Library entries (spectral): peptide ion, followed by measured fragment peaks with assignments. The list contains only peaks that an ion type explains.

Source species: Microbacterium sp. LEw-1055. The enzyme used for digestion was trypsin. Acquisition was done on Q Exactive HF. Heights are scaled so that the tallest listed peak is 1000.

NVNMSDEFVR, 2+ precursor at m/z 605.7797
87.056, 115 [a1]
88.040, 129 [imm D]
175.118, 237 [y1]
186.124, 1000 [a2]
214.118, 137 [b2]
421.258, 75 [y3]
550.297, 122 [y4]
752.355, 204 [y6]
997.442, 226 [y8]
Assignment confidence: near certain